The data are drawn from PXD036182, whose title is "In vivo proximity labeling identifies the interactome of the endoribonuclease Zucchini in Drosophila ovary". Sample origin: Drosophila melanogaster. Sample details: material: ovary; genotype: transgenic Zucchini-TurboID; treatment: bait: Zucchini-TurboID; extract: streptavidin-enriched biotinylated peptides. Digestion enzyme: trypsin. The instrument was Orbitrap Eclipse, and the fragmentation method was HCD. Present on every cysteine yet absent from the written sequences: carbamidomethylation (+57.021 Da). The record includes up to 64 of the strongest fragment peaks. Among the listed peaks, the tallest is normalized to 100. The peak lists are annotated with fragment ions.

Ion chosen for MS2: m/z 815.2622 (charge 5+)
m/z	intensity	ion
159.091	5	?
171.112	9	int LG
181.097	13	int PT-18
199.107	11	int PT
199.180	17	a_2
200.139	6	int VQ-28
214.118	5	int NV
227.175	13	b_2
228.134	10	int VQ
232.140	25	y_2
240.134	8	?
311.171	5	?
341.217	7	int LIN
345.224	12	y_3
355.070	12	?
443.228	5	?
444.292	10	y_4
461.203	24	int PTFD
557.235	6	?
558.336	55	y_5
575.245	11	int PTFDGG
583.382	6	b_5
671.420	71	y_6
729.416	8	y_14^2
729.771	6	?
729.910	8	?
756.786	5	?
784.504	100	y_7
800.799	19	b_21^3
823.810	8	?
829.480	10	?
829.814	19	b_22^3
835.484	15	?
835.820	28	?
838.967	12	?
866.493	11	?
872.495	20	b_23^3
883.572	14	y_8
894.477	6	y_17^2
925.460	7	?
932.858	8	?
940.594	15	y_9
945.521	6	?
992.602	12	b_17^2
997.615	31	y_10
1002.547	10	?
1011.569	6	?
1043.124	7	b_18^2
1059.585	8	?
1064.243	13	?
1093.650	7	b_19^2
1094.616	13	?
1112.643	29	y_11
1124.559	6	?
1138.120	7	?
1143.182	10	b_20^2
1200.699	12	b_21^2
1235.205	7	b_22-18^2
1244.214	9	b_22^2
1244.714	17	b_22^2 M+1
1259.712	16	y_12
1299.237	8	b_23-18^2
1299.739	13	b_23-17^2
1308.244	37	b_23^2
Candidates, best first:
1) ILEKVQSLSFQKITRVITTVDSQPTFDGGVLINVLGR: confident, 99%
Calculated mass: 4071.2732 Da
Error: +0.3 ppm
Explained intensity: 76%
Bonds covered: 20 of 36
Taxon: Drosophila melanogaster
Measured neutral mass: 4071.275 Da
Residues the ladder does not order: E3-V5, Q6-I17, P24-T25, G36-R37